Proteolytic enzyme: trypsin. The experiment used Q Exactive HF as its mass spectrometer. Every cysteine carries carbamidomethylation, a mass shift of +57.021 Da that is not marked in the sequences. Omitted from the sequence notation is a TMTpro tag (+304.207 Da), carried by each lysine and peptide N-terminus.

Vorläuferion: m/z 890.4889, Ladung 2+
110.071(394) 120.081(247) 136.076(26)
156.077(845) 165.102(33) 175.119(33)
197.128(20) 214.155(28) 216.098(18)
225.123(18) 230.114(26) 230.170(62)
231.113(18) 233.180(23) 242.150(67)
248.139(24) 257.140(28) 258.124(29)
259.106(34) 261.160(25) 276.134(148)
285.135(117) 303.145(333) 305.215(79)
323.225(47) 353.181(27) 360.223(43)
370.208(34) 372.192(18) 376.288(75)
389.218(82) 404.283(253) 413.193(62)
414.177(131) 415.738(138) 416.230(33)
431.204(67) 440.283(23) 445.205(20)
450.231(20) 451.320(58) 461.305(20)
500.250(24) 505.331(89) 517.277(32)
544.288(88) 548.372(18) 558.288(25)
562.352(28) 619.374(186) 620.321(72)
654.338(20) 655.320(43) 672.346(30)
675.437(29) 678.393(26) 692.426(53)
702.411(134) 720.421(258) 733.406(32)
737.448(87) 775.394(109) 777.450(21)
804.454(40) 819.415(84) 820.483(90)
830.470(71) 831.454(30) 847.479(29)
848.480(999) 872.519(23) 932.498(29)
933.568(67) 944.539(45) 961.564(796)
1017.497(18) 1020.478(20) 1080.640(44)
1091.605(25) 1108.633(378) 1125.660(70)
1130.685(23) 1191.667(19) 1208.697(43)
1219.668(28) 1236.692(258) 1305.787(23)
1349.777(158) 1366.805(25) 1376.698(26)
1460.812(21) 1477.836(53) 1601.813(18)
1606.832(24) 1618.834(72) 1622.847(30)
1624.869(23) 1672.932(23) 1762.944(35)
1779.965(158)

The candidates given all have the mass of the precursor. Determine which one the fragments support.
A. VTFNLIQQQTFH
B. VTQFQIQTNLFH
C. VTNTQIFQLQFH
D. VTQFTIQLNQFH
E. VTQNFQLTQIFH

Answer: C, VTNTQIFQLQFH.

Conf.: very strong
Fragment ions: 848.480: b5, 156.077: y1, 961.564: b6, 110.071: immonium H, 1108.633: b7, 303.145: y2, 1236.692: b8, 720.421: b4, 404.283: b1, 120.081: immonium F, 619.374: b3, 1779.965: p, 1349.777: b9, 276.134: int(FQ), 702.411: b4-H2O, 414.177: y3-NH3, 285.135: y2-H2O, 820.483: a5, 505.331: b2, 544.288: y4, 819.415: y6, 389.218: int(QIF), 305.215: whole tag, 376.288: a1, 830.470: b5-H2O, 431.204: y3, 242.150: int(QI), 933.568: a6, 413.193: y3-H2O, 1477.836: b10, 692.426: a4, 944.539: b6-NH3, 1080.640: a7, 1208.697: a8, 655.320: y5-NH3, 370.208: int(QLQ), 517.277: int(QIFQ), 672.346: y5, 831.454: b5-NH3, 932.498: y7, 1219.668: b8-NH3, 214.155: int(QI-CO), 1376.698: y11, 230.114: int(TQ), 1091.605: b7-NH3, 261.160: int(IF), 248.139: int(FQ-CO), 1460.812: b10-NH3, 445.205: int(TNTQ), 216.098: int(TN)